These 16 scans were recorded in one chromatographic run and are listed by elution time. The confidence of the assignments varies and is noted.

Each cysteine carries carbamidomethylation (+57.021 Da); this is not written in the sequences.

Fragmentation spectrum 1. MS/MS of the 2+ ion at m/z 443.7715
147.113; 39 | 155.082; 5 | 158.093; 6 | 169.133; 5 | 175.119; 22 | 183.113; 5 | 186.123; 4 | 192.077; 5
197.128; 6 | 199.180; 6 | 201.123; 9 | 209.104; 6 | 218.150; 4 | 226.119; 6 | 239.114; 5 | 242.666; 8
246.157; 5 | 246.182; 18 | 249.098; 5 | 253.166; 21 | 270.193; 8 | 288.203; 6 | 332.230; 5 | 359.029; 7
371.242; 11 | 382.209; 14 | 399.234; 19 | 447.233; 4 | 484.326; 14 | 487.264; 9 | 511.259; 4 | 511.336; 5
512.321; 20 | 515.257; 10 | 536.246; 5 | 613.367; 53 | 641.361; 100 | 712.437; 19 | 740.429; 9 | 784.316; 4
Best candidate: LREIEVK (likely, 70%)
Peak labels: {"b5": 641.361, "a5": 613.367, "y1": 147.113, "b2-NH3": 253.166, "b4": 512.321, "b3": 399.234, "a6": 712.437, "y2": 246.182, "b3-NH3": 382.209, "a4": 484.326, "a3": 371.242, "b6": 740.429, "b2": 270.193}

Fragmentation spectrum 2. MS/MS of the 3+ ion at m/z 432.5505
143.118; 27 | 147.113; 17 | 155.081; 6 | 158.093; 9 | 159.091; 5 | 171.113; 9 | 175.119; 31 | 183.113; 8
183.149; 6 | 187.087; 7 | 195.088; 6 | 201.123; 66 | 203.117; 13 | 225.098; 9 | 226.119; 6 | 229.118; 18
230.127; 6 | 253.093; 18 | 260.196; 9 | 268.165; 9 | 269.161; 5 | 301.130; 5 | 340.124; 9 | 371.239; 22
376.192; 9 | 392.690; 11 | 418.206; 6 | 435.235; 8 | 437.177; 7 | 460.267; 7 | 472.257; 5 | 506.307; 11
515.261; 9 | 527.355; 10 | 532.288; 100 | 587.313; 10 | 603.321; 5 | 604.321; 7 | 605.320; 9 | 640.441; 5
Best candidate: DLVPSHDPPYR (probable, 90%)
Peak labels: {"y4": 532.288, "a2": 201.123, "y1": 175.119, "b2": 229.118, "internal-HD": 253.093, "y6++": 392.690, "internal-SHD": 340.124, "y4-NH3": 515.261, "y1-NH3": 158.093, "internal-SH": 225.098, "y3": 435.235, "internal-PSHD": 437.177, "y3-NH3": 418.206}

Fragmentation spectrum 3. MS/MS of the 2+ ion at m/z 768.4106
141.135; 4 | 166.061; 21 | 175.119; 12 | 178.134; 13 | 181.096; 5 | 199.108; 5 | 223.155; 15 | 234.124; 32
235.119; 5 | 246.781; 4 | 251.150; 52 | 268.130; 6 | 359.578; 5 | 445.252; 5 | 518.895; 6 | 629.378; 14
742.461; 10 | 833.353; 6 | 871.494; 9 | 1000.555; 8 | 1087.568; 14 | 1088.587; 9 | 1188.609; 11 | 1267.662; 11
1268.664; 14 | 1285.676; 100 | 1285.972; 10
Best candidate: LHAHSAKSVADMLR (possible, 40%)
Peak labels: {"y12": 1285.676, "b2": 251.150, "a2": 223.155, "y12-NH3": 1268.664, "y1": 175.119, "y12-H2O": 1267.662}

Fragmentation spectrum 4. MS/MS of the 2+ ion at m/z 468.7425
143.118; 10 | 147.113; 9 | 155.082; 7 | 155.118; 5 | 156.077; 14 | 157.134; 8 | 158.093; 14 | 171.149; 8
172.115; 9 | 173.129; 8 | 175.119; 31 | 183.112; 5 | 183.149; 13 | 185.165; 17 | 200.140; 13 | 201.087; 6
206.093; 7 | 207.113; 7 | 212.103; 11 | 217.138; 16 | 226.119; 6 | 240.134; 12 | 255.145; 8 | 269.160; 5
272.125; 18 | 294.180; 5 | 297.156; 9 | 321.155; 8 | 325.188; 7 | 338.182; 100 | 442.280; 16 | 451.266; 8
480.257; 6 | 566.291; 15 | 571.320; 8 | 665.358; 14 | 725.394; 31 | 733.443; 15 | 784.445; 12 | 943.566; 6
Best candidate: unidentified

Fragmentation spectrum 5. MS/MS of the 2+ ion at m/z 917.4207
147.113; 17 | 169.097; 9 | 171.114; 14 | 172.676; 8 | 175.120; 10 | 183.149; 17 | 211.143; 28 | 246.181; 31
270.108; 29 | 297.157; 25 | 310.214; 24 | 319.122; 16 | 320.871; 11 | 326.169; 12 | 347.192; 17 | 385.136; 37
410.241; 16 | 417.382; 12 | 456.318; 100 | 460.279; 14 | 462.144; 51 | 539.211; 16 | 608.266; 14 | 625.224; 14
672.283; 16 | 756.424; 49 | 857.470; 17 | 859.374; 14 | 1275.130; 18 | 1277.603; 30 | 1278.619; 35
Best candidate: TPGDDAPYCTPAQIAEK (probable, 90%)
Peak labels: {"y7": 756.424, "internal-PGDD": 385.136, "internal-PGD": 270.108, "internal-PAQ": 297.157, "y8": 857.470, "y3": 347.192, "y1": 147.113, "b6-H2O": 539.211, "internal-PAQI": 410.241, "a2": 171.114, "y4": 460.279}

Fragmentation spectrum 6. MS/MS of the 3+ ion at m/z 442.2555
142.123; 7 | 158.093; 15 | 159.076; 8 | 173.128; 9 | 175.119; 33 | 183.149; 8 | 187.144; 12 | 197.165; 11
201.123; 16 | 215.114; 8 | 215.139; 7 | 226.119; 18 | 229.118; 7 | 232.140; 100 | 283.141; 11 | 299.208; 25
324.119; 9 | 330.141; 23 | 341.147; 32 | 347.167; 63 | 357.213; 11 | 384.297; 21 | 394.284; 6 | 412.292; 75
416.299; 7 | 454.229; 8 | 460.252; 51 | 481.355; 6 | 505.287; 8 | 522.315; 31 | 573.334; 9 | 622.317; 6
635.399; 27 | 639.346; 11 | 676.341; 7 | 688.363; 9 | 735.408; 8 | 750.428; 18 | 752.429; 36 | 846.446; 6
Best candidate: unidentified

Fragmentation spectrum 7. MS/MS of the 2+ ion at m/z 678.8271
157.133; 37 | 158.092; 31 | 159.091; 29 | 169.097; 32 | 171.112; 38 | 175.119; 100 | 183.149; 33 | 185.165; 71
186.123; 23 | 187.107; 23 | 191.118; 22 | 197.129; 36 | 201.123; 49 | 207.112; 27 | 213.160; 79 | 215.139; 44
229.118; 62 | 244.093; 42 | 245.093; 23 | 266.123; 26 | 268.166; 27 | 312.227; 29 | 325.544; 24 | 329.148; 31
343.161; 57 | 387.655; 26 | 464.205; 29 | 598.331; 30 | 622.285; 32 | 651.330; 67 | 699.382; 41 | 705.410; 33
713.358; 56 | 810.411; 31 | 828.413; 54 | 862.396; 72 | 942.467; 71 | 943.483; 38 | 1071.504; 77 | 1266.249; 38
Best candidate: ADVENETYLFR (probable, 95%)
Peak labels: {"y1": 175.119, "y8": 1071.504, "y7": 942.467, "internal-VEN": 343.161, "y6": 828.413, "y5": 699.382, "y1-NH3": 158.092, "y6-H2O": 810.411, "y4": 598.331}

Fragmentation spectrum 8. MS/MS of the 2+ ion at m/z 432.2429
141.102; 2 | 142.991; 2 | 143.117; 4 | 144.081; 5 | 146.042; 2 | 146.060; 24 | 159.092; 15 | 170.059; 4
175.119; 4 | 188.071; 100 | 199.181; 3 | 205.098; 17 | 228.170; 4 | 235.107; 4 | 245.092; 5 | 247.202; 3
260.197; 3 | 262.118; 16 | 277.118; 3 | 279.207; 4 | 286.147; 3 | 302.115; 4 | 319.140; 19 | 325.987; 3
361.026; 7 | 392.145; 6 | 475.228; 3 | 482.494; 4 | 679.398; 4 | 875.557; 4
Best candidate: not identified

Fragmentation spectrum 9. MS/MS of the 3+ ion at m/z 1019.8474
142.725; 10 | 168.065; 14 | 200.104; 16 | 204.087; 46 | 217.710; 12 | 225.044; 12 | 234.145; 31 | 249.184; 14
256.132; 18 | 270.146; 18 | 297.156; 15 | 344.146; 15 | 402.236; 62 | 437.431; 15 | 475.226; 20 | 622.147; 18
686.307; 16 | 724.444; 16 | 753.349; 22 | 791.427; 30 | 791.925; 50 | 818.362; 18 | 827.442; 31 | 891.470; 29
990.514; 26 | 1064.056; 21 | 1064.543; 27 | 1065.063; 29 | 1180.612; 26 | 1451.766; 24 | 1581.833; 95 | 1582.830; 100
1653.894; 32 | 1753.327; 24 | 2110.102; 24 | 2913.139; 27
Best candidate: LSSSNVDDIFGAAGAAPVNTASRPATANPASK (possible, 60%)
Peak labels: {"y16 isotope": 1582.830, "y16": 1581.833, "y4": 402.236, "y16++ isotope": 791.925, "y2": 234.145, "y16++": 791.427, "y22++": 990.514, "y23-NH3": 2110.102, "y23++": 1064.056, "internal-PAS": 256.132, "b3-H2O": 270.146, "b8": 818.362, "b7-NH3": 686.307, "internal-GAA": 200.104, "internal-DDI": 344.146, "internal-GAAP": 297.156}

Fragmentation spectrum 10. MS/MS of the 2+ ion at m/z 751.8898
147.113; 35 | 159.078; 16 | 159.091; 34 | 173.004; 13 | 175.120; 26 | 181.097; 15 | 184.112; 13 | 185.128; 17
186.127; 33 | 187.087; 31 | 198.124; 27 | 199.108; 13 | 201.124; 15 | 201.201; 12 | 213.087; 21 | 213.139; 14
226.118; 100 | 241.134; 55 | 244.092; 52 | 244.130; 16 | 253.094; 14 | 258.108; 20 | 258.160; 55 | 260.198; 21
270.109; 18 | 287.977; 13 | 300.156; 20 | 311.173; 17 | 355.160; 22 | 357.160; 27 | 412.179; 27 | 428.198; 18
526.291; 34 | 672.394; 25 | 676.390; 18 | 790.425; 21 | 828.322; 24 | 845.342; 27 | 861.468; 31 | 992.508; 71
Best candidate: WVPQMANSSEILK (probable, 90%)
Peak labels: {"y9": 992.508, "a2": 258.160, "y1": 147.113, "W immonium": 159.091, "y8": 861.468, "internal-PQM": 357.160, "y2": 260.198, "y7": 790.425, "y6": 676.390, "internal-PQMA": 428.198}

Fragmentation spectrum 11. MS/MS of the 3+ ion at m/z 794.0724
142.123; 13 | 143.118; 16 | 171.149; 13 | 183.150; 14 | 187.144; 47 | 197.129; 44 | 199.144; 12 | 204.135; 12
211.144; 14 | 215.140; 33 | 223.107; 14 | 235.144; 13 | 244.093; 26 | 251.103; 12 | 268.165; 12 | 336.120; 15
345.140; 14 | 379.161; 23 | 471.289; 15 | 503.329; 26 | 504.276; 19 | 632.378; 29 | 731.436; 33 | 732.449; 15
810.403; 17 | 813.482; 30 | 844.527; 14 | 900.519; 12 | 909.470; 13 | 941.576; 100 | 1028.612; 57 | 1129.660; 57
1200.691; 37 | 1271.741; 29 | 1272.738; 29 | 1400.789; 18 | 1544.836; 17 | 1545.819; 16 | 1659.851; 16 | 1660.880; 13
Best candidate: unassigned

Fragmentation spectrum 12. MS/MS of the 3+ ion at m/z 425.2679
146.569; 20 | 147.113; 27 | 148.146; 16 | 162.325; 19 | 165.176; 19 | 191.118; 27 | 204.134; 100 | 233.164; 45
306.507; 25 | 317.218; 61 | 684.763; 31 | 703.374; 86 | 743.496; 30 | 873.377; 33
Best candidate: LLKGDVLAFLGK (possible, 55%)
Peak labels: {"y2": 204.134, "y3": 317.218, "y1": 147.113}

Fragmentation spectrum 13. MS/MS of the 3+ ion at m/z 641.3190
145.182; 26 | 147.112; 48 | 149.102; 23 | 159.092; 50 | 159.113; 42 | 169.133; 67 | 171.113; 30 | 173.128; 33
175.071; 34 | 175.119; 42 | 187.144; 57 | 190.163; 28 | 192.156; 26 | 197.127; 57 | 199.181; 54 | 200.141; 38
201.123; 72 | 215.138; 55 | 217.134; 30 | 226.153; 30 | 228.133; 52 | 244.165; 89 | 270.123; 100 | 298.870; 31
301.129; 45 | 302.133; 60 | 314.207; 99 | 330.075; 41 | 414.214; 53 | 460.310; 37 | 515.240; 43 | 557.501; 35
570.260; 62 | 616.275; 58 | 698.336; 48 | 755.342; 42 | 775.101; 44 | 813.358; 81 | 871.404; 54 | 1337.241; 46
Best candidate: not identified

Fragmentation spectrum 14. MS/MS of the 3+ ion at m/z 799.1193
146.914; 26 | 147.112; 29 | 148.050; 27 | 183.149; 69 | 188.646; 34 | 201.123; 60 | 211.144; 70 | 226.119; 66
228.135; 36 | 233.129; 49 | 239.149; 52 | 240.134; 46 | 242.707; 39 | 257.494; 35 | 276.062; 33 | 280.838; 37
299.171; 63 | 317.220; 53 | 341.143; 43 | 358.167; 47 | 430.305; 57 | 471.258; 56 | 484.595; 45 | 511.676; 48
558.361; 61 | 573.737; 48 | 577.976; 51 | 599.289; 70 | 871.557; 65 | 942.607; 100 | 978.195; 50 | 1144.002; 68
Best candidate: QKLPYPLLCDPQASLIGAIGLK (probable, 90%)
Peak labels: {"y10": 942.607, "internal-PLLCD": 599.289, "y9": 871.557, "internal-GAIG": 299.171, "y6": 558.361, "y4": 430.305, "internal-LPYP": 471.258, "y3": 317.220, "b2-H2O": 239.149, "b2-NH3": 240.134, "y1": 147.112}

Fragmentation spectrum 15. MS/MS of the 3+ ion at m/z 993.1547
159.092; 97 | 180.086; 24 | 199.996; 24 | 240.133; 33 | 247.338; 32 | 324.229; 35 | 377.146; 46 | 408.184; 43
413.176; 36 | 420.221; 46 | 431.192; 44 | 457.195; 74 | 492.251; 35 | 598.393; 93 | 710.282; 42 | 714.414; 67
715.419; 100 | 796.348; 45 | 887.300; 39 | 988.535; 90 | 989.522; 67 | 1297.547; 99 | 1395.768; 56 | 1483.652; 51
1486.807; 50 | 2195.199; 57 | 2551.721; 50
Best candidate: IGPDHPYWESDWVPTEEIVEPILQK (possible, 60%)
Peak labels: {"b11": 1297.547, "W immonium": 159.092, "y5": 598.393, "internal-PTEE": 457.195, "y12": 1395.768, "b12": 1483.652, "internal-PIL": 324.229}

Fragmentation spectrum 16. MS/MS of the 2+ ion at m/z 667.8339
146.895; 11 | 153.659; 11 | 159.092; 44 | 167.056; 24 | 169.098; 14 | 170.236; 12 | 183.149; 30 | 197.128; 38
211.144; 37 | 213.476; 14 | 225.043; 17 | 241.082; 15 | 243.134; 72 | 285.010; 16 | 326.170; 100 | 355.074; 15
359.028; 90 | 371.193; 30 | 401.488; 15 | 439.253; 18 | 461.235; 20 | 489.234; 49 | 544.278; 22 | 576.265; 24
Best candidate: not identified

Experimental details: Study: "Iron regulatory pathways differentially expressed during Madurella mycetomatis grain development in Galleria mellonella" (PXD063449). The analysed material came from Madurella mycetomatis. The sample: strain: MM55; material: mycelia; treatment: iron limitation; time: 7 days; medium: iron-deplete yeast nitrogen base with glucose and glutamine, pH 6.5; extract: SDS lysate, FASP tryptic digest. Digest: trypsin. MS/MS on Q Exactive, fragmentation by HCD.